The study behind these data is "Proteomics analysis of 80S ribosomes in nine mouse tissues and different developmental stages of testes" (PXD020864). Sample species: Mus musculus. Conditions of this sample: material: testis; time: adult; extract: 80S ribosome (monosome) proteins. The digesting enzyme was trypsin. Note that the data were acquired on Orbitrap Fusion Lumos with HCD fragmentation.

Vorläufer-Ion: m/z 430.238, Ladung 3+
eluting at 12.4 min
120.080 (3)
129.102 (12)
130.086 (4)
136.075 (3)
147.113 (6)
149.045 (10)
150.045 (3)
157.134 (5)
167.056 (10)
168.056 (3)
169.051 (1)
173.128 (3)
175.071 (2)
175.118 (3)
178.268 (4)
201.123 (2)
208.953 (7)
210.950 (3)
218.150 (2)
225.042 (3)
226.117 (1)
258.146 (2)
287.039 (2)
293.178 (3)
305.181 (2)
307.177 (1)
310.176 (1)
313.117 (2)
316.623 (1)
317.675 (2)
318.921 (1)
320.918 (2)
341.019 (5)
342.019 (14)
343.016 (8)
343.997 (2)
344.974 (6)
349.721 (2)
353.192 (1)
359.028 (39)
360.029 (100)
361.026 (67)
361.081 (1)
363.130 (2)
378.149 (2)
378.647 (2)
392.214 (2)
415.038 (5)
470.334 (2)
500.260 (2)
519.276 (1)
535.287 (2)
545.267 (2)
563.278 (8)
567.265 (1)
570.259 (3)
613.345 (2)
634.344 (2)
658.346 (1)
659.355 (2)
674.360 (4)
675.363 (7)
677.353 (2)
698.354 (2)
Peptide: SKHFLLGNSSAK
Estimated probability: 90%
PTMs: none
Molecular formula: C57H93N17O17
Matched intensity: 13%
From protein: Synaptogyrin-4 (Syngr4, Q9Z1L2)
Residues: 133-144
Taxon: Mus musculus
Annotation: 147.113: y1; 218.150: y2; 305.181: y3; 392.214: y4; 563.278: y6; 353.192: b3; 500.260: b4; 613.345: b5; 307.177: b5 2+; 129.102: y1-H2O; 130.086: y1-NH3; 201.123: y2-NH3; 545.267: y6-H2O; 658.346: y7-H2O; 120.080: imm(F)